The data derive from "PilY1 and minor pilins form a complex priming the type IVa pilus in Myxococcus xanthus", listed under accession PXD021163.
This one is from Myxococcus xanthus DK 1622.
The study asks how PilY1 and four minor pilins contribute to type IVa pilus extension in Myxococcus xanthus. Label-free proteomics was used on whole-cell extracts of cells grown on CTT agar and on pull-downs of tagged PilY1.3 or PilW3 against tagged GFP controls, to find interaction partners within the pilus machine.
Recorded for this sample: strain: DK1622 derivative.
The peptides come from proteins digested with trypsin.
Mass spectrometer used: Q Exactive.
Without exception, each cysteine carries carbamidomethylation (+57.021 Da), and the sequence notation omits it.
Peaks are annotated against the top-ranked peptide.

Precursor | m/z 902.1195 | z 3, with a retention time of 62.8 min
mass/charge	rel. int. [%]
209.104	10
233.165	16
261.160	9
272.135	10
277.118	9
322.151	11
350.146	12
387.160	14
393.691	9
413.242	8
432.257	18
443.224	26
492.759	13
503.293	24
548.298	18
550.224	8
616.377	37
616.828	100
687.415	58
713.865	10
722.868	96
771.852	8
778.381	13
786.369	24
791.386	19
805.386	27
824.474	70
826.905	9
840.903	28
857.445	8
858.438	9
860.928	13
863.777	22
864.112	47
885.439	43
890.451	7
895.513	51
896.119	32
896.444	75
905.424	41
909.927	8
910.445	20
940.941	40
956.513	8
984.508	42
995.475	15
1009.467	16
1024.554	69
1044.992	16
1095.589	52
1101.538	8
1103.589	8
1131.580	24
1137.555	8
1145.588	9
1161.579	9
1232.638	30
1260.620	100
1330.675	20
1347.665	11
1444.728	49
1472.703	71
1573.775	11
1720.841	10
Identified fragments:
432.257 y4
503.293 y5
616.377 y6
687.415 y7
824.474 y8
895.513 y9
1024.554 y10
1095.589 y11
548.298 y11++
1232.638 y12
616.828 y12++
1347.665 y13
1444.728 y14
722.868 y14++
1573.775 y15
1720.841 y16
860.928 y16++
863.777 y24+++
272.135 b2
387.160 b3
786.369 b7
393.691 b7++
885.439 b8
443.224 b8++
984.508 b9
492.759 b9++
1131.580 b10
1260.620 b11
1472.703 b13
805.386 b14++
840.903 b15++
905.424 b16++
940.941 b17++
1009.467 b18++
1044.992 b19++
1101.538 b20++
713.865 y14-H2O++
778.381 y15-H2O++
857.445 a8
956.513 a9
1103.589 a10
896.119 precursor-H2O+++
896.444 precursor-NH3+++
209.104 int. HA
277.118 int. FE
350.146 int. PDH
550.224 int. PDHAE
864.112 y24+++ isotope
Sequences that fit:
1) DRDGLTQVVFEPDHAEAHALAGSLR (very strong)
Modified residues: none | Bond coverage: 18 of 24 | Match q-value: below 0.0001 | Protein match: Aspartate--tRNA(Asp/Asn) ligase (aspS, Q1D3C3) | Protein positions: 49-73 | Measured neutral mass: 2703.337 Da | Stretches of unproven order: G4-Q7, G22-R25